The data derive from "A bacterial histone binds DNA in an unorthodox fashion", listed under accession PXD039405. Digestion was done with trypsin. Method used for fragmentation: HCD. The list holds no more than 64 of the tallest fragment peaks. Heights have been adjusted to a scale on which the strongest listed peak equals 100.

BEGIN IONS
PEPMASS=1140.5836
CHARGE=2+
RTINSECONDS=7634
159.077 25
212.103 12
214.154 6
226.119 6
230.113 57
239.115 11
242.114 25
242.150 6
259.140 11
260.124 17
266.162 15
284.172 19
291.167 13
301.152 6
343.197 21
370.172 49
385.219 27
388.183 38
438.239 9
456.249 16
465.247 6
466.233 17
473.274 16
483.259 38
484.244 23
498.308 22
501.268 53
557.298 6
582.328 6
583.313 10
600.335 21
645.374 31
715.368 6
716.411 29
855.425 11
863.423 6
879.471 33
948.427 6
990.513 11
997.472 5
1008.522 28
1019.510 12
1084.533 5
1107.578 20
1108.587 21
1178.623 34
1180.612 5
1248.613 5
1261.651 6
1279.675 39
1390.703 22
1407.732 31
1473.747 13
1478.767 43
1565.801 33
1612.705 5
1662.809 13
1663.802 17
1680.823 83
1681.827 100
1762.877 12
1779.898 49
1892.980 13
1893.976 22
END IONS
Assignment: SATQLVDSAQTAVEYAFLTHK (prob. 99%)
Mods: none; Theoretical neutral mass: 2279.1434 Da; Cleavages seen: 18 of 20; Protein match: Porin (B9G79_16030, A0A1Z3NC01); Location: 75-95; Protein's organism: Bdellovibrio bacteriovorus
Explained peaks: y15 iso1 (1681.83); y15 (1680.82); TQ internal (230.11); b5 (501.27); b4-H2O (370.17); y16 (1779.90); y13 (1478.77); y11 (1279.68); b4 (388.18); b5-H2O (483.26); y10 (1178.62); y14 (1565.80); y7 (879.47); y5 (645.37); y12 (1407.73); y6 (716.41); y8 (1008.52); y3 (385.22); b3-H2O (242.11); b2 (159.08); b5-NH3 (484.24); y12-NH3 (1390.70); y17 iso1 (1893.98); y4 (498.31); TQL internal (343.20); b6 (600.34); y9 iso1 (1108.59); y9 (1107.58); y2 (284.17); b3 (260.12); y15-NH3 (1663.80); a5 (473.27); QLVD internal (456.25); y2-H2O (266.16); y15-H2O (1662.81); y17 (1892.98); y16-NH3 (1762.88); TQ-H2O internal (212.10); b9-H2O (855.43); TH internal (239.12); y8-H2O (990.51); b6-NH3 (583.31); QL-CO internal (214.15); b6-H2O (582.33); y11-H2O (1261.65); ATQ internal (301.15); b7 (715.37); QL internal (242.15); b11-H2O (1084.53)